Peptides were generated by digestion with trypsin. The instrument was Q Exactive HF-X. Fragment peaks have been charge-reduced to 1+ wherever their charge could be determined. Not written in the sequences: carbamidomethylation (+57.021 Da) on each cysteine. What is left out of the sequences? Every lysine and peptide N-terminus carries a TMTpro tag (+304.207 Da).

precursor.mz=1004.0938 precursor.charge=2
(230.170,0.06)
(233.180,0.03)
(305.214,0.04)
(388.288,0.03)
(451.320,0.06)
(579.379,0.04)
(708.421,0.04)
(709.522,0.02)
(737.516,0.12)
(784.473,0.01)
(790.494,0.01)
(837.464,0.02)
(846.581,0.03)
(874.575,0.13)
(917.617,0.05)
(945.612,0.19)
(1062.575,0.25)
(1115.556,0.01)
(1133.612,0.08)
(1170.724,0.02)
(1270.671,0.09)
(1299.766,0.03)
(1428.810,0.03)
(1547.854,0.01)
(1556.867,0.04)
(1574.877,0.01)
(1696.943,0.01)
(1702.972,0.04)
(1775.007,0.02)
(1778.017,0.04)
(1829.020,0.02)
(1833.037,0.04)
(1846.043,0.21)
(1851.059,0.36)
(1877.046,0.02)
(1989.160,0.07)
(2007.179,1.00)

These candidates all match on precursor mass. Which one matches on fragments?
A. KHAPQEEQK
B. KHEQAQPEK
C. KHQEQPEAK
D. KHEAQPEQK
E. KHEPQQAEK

Candidate A, KHAPQEEQK. Matched b and y ions per candidate: 14 for A, 6 for B, 6 for C, 10 for D and 6 for E.

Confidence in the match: near certain
Peaks accounted for:
| m/z | ion |
|---|---|
| 2007.179 | prec |
| 1062.575 | y6 |
| 945.612 | b3 |
| 874.575 | b2 |
| 737.516 | b1 |
| 1270.671 | y8 |
| 1133.612 | y7 |
| 451.320 | y1 |
| 917.617 | a3 |
| 1556.867 | b8 |
| 305.214 | cleaved tag |
| 708.421 | y3 |
| 579.379 | y2 |
| 1428.810 | b7 |
| 1299.766 | b6 |
| 846.581 | a2 |
| 837.464 | y4 |
| 709.522 | a1 |
| 1170.724 | b5 |